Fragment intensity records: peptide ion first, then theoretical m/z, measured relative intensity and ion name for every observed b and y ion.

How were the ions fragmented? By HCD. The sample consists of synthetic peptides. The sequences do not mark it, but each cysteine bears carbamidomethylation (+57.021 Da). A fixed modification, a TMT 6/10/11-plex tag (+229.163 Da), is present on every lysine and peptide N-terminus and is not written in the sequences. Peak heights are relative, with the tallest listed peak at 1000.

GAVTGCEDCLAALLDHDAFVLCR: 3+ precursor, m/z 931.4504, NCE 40
m/z: 120.08 Int.: 40 (imm F), m/z: 175.12 Int.: 210 (y1), m/z: 287.19 Int.: 80 (b1),
m/z: 335.15 Int.: 120 (y2), m/z: 358.23 Int.: 310 (b2), m/z: 448.23 Int.: 170 (y3),
m/z: 457.30 Int.: 820 (b3), m/z: 509.25 Int.: 100 (y8(2+)), m/z: 547.30 Int.: 140 (y4),
m/z: 558.34 Int.: 560 (b4), m/z: 566.76 Int.: 30 (y9(2+)), m/z: 615.37 Int.: 500 (b5),
m/z: 623.31 Int.: 20 (y10(2+)), m/z: 679.85 Int.: 20 (y11(2+)), m/z: 694.37 Int.: 180 (y5),
m/z: 765.41 Int.: 1000 (y6), m/z: 775.40 Int.: 540 (b6), m/z: 880.43 Int.: 450 (y7),
m/z: 904.44 Int.: 320 (b7), m/z: 1014.47 Int.: 50 (b17(2+)), m/z: 1017.49 Int.: 820 (y8),
m/z: 1019.47 Int.: 960 (b8), m/z: 1049.99 Int.: 20 (b18(2+)), m/z: 1089.49 Int.: 150 (y18(2+)),
m/z: 1132.52 Int.: 390 (y9), m/z: 1179.50 Int.: 500 (b9), m/z: 1229.60 Int.: 10 (b21(2+)),
m/z: 1245.60 Int.: 340 (y10), m/z: 1292.58 Int.: 140 (b10), m/z: 1358.69 Int.: 200 (y11),
m/z: 1363.62 Int.: 140 (b11), m/z: 1429.73 Int.: 190 (y12), m/z: 1434.66 Int.: 100 (b12),
m/z: 1500.76 Int.: 170 (y13), m/z: 1547.74 Int.: 20 (b13), m/z: 1613.85 Int.: 30 (y14),
m/z: 1660.82 Int.: 10 (b14), m/z: 1775.85 Int.: 20 (b15), m/z: 1888.90 Int.: 10 (y16)

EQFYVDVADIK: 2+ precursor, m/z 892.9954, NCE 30
m/z: 359.21 Int.: 200 (b1), m/z: 376.28 Int.: 280 (y1), m/z: 487.27 Int.: 300 (b2),
m/z: 489.36 Int.: 1000 (y2), m/z: 604.39 Int.: 120 (y3), m/z: 634.34 Int.: 260 (b3),
m/z: 675.42 Int.: 180 (y4), m/z: 774.49 Int.: 360 (y5), m/z: 797.40 Int.: 300 (b4),
m/z: 889.52 Int.: 160 (y6), m/z: 896.47 Int.: 280 (b5), m/z: 988.59 Int.: 110 (y7),
m/z: 1011.50 Int.: 510 (b6), m/z: 1110.57 Int.: 170 (b7), m/z: 1151.65 Int.: 180 (y8),
m/z: 1181.60 Int.: 110 (b8), m/z: 1296.63 Int.: 640 (b9), m/z: 1298.72 Int.: 100 (y9),
m/z: 1409.71 Int.: 100 (b10)

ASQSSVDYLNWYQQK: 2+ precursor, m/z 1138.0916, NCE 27
m/z: 301.21 Int.: 246 (b1), m/z: 376.28 Int.: 526 (y1), m/z: 388.24 Int.: 158 (b2),
m/z: 504.33 Int.: 351 (y2), m/z: 516.30 Int.: 246 (b3), m/z: 603.33 Int.: 193 (b4),
m/z: 632.39 Int.: 404 (y3), m/z: 690.36 Int.: 158 (b5), m/z: 789.43 Int.: 281 (b6),
m/z: 795.46 Int.: 386 (y4), m/z: 904.46 Int.: 1000 (b7), m/z: 981.54 Int.: 246 (y5),
m/z: 1067.52 Int.: 228 (b8), m/z: 1095.58 Int.: 368 (y6), m/z: 1180.60 Int.: 263 (b9),
m/z: 1208.66 Int.: 140 (y7), m/z: 1294.65 Int.: 175 (b10), m/z: 1371.73 Int.: 421 (y8),
m/z: 1480.73 Int.: 88 (b11), m/z: 1486.75 Int.: 140 (y9), m/z: 1585.82 Int.: 35 (y10),
m/z: 1643.79 Int.: 70 (b12), m/z: 1672.85 Int.: 35 (y11), m/z: 1759.89 Int.: 35 (y12)

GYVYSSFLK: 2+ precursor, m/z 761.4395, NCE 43
m/z: 287.19 Int.: 600 (b1), m/z: 376.28 Int.: 530 (y1), m/z: 450.26 Int.: 1000 (b2),
m/z: 489.36 Int.: 220 (y2), m/z: 549.32 Int.: 630 (b3), m/z: 636.43 Int.: 130 (y3),
m/z: 712.39 Int.: 290 (b4), m/z: 723.46 Int.: 130 (y4), m/z: 799.42 Int.: 190 (b5),
m/z: 810.49 Int.: 130 (y5), m/z: 886.45 Int.: 160 (b6), m/z: 973.56 Int.: 100 (y6),
m/z: 1033.52 Int.: 70 (b7), m/z: 1072.62 Int.: 30 (y7), m/z: 1146.60 Int.: 20 (b8)

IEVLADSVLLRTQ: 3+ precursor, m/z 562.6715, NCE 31
m/z: 147.08 Int.: 60 (y1), m/z: 248.12 Int.: 90 (y2), m/z: 315.70 Int.: 60 (y5(2+)),
m/z: 343.25 Int.: 20 (b1), m/z: 365.23 Int.: 30 (y6(2+)), m/z: 404.23 Int.: 220 (y3),
m/z: 472.30 Int.: 110 (b2), m/z: 517.31 Int.: 630 (y4), m/z: 571.37 Int.: 480 (b3),
m/z: 630.39 Int.: 1000 (y5), m/z: 684.45 Int.: 480 (b4), m/z: 719.95 Int.: 140 (b11(2+)),
m/z: 729.46 Int.: 150 (y6), m/z: 755.49 Int.: 180 (b5), m/z: 770.47 Int.: 30 (b12(2+)),
m/z: 816.49 Int.: 110 (y7), m/z: 870.51 Int.: 190 (b6), m/z: 931.52 Int.: 100 (y8),
m/z: 957.55 Int.: 210 (b7), m/z: 1002.56 Int.: 40 (y9), m/z: 1056.61 Int.: 50 (b8)

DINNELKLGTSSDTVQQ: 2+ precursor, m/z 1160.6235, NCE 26
m/z: 275.14 Int.: 140 (y2), m/z: 345.20 Int.: 120 (b1), m/z: 458.28 Int.: 90 (b2),
m/z: 572.32 Int.: 80 (b3), m/z: 686.37 Int.: 70 (b4), m/z: 699.92 Int.: 70 (b8(2+)),
m/z: 778.96 Int.: 60 (b10(2+)), m/z: 815.41 Int.: 120 (b5), m/z: 822.47 Int.: 100 (b11(2+)),
m/z: 922.41 Int.: 100 (y9), m/z: 923.50 Int.: 730 (b13(2+)), m/z: 928.49 Int.: 90 (b6),
m/z: 974.03 Int.: 220 (b14(2+)), m/z: 1023.56 Int.: 680 (b15(2+)), m/z: 1035.50 Int.: 80 (y10),
m/z: 1087.59 Int.: 1000 (b16(2+)), m/z: 1285.75 Int.: 130 (b7), m/z: 1398.84 Int.: 130 (b8)

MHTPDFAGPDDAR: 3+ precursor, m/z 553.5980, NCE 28
m/z: 175.12 Int.: 50 (y1), m/z: 246.16 Int.: 800 (y2), m/z: 249.64 Int.: 130 (b2(2+)),
m/z: 287.14 Int.: 230 (y5(2+)), m/z: 300.16 Int.: 310 (b3(2+)), m/z: 315.65 Int.: 120 (y6(2+)),
m/z: 348.69 Int.: 20 (b4(2+)), m/z: 351.16 Int.: 30 (y7(2+)), m/z: 361.21 Int.: 40 (b1),
m/z: 406.20 Int.: 780 (b5(2+)), m/z: 424.70 Int.: 30 (y8(2+)), m/z: 476.21 Int.: 80 (y4),
m/z: 479.74 Int.: 570 (b6(2+)), m/z: 498.27 Int.: 360 (b2), m/z: 515.25 Int.: 460 (b7(2+)),
m/z: 530.74 Int.: 580 (y10(2+)), m/z: 543.77 Int.: 250 (b8(2+)), m/z: 573.26 Int.: 400 (y5),
m/z: 581.26 Int.: 50 (y11(2+)), m/z: 599.32 Int.: 680 (b3), m/z: 630.28 Int.: 1000 (y6),
m/z: 649.81 Int.: 30 (b10(2+)), m/z: 701.32 Int.: 480 (y7), m/z: 707.32 Int.: 150 (b11(2+)),
m/z: 811.40 Int.: 80 (b5), m/z: 848.39 Int.: 270 (y8), m/z: 958.47 Int.: 30 (b6),
m/z: 963.42 Int.: 120 (y9), m/z: 1029.50 Int.: 50 (b7), m/z: 1060.47 Int.: 140 (y10),
m/z: 1086.52 Int.: 40 (b8)

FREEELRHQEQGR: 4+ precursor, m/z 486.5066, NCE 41
m/z: 175.12 Int.: 680 (y1), m/z: 232.14 Int.: 370 (y2), m/z: 267.17 Int.: 380 (b2(2+)),
m/z: 309.15 Int.: 20 (y5(2+)), m/z: 331.69 Int.: 140 (b3(2+)), m/z: 360.20 Int.: 800 (y3),
m/z: 377.24 Int.: 440 (b1), m/z: 377.68 Int.: 450 (y6(2+)), m/z: 396.22 Int.: 450 (b4(2+)),
m/z: 397.22 Int.: 180 (b7(3+)), m/z: 442.91 Int.: 300 (b8(3+)), m/z: 455.73 Int.: 140 (y7(2+)),
m/z: 460.74 Int.: 790 (b5(2+)), m/z: 485.59 Int.: 100 (b9(3+)), m/z: 489.24 Int.: 920 (y4),
m/z: 512.28 Int.: 890 (y8(2+)), m/z: 517.28 Int.: 370 (b6(2+)), m/z: 522.93 Int.: 150 (y12(3+)),
m/z: 528.61 Int.: 260 (b10(3+)), m/z: 533.34 Int.: 30 (b2), m/z: 571.30 Int.: 160 (b11(3+)),
m/z: 576.80 Int.: 410 (y9(2+)), m/z: 590.30 Int.: 320 (b12(3+)), m/z: 595.33 Int.: 190 (b7(2+)),
m/z: 617.30 Int.: 1000 (y5), m/z: 641.32 Int.: 500 (y10(2+)), m/z: 663.86 Int.: 60 (b8(2+)),
m/z: 705.84 Int.: 350 (y11(2+)), m/z: 754.36 Int.: 790 (y6), m/z: 783.89 Int.: 50 (y12(2+)),
m/z: 791.42 Int.: 50 (b4), m/z: 792.41 Int.: 110 (b10(2+)), m/z: 920.47 Int.: 180 (b5),
m/z: 1033.55 Int.: 150 (b6)

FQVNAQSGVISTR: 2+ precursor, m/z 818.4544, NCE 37
m/z: 175.12 Int.: 540 (y1), m/z: 276.17 Int.: 100 (y2), m/z: 360.21 Int.: 30 (y7(2+)),
m/z: 363.20 Int.: 170 (y3), m/z: 377.24 Int.: 780 (b1), m/z: 459.75 Int.: 20 (y9(2+)),
m/z: 476.28 Int.: 110 (y4), m/z: 505.30 Int.: 1000 (b2), m/z: 575.35 Int.: 40 (y5),
m/z: 604.37 Int.: 360 (b3), m/z: 632.37 Int.: 130 (y6), m/z: 718.41 Int.: 430 (b4),
m/z: 719.40 Int.: 340 (y7), m/z: 789.45 Int.: 290 (b5), m/z: 847.46 Int.: 140 (y8),
m/z: 917.50 Int.: 210 (b6), m/z: 918.50 Int.: 300 (y9), m/z: 1004.54 Int.: 100 (b7),
m/z: 1032.54 Int.: 410 (y10), m/z: 1061.56 Int.: 310 (b8), m/z: 1131.61 Int.: 280 (y11),
m/z: 1160.63 Int.: 200 (b9), m/z: 1259.67 Int.: 290 (y12), m/z: 1273.71 Int.: 50 (b10),
m/z: 1360.74 Int.: 10 (b11)

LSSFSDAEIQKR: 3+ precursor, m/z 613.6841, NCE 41
m/z: 175.12 Int.: 470 (y1), m/z: 266.69 Int.: 30 (y2(2+)), m/z: 343.25 Int.: 340 (b1),
m/z: 387.26 Int.: 410 (y4(2+)), m/z: 430.29 Int.: 240 (b2), m/z: 487.30 Int.: 1000 (y6(2+)),
m/z: 517.32 Int.: 360 (b3), m/z: 532.38 Int.: 40 (y2), m/z: 588.33 Int.: 50 (y8(2+)),
m/z: 660.44 Int.: 50 (y3), m/z: 661.87 Int.: 60 (y9(2+)), m/z: 664.39 Int.: 180 (b4),
m/z: 705.38 Int.: 100 (y10(2+)), m/z: 748.90 Int.: 260 (y11(2+)), m/z: 751.42 Int.: 130 (b5),
m/z: 773.52 Int.: 110 (y4), m/z: 866.45 Int.: 760 (b6), m/z: 902.56 Int.: 60 (y5),
m/z: 937.48 Int.: 200 (b7), m/z: 973.60 Int.: 120 (y6), m/z: 1066.53 Int.: 310 (b8),
m/z: 1088.63 Int.: 50 (y7), m/z: 1175.66 Int.: 120 (y8), m/z: 1179.61 Int.: 50 (b9),
m/z: 1307.67 Int.: 30 (b10), m/z: 1409.76 Int.: 60 (y10), m/z: 1496.79 Int.: 80 (y11)

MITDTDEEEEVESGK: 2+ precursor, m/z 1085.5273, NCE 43
m/z: 361.21 Int.: 1000 (b1), m/z: 376.28 Int.: 190 (y1), m/z: 433.30 Int.: 190 (y2),
m/z: 474.29 Int.: 320 (b2), m/z: 520.33 Int.: 280 (y3), m/z: 575.34 Int.: 90 (b3),
m/z: 649.37 Int.: 170 (y4), m/z: 690.37 Int.: 420 (b4), m/z: 748.44 Int.: 80 (y5),
m/z: 791.42 Int.: 50 (b5), m/z: 877.48 Int.: 50 (y6), m/z: 906.44 Int.: 210 (b6),
m/z: 1035.49 Int.: 70 (b7), m/z: 1164.53 Int.: 50 (b8), m/z: 1293.57 Int.: 40 (b9)

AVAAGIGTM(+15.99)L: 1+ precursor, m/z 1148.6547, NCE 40
m/z: 279.14 Int.: 40 (y2), m/z: 301.21 Int.: 1000 (b1), m/z: 400.28 Int.: 870 (b2),
m/z: 471.31 Int.: 780 (b3), m/z: 542.35 Int.: 490 (b4), m/z: 599.37 Int.: 680 (b5),
m/z: 712.46 Int.: 100 (b6), m/z: 769.48 Int.: 90 (b7), m/z: 870.52 Int.: 30 (b8)

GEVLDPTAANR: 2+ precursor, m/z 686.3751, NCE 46
m/z: 175.12 Int.: 440 (y1), m/z: 287.19 Int.: 180 (b1), m/z: 289.16 Int.: 60 (y2),
m/z: 360.20 Int.: 60 (y3), m/z: 416.23 Int.: 750 (b2), m/z: 431.24 Int.: 80 (y4),
m/z: 515.30 Int.: 470 (b3), m/z: 532.28 Int.: 30 (y5), m/z: 628.39 Int.: 200 (b4),
m/z: 629.34 Int.: 1000 (y6), m/z: 743.41 Int.: 660 (b5), m/z: 941.51 Int.: 10 (b7)